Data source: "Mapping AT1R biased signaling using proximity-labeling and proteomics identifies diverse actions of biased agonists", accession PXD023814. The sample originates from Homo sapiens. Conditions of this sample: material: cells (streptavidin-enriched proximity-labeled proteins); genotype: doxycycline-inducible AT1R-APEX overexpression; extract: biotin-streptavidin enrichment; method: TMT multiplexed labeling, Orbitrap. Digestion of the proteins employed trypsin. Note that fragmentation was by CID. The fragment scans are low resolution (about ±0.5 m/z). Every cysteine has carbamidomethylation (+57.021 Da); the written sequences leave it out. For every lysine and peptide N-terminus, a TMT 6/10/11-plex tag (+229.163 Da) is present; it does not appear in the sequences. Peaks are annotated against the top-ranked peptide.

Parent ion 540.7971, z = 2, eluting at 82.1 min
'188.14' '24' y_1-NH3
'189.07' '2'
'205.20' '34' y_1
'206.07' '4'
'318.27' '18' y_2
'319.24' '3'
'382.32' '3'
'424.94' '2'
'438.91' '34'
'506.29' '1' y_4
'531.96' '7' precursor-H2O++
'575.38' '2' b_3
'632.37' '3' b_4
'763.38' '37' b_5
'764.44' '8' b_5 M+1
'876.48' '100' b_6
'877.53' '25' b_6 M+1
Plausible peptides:
- MTLGMIW: fairly high, 90%
Formula: C47[13C]4H82N9[15N]O11S2; Calculated mass: 1079.5710 Da; Precursor mass error: +7.9 ppm; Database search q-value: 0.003; Observed mass: 1079.580 Da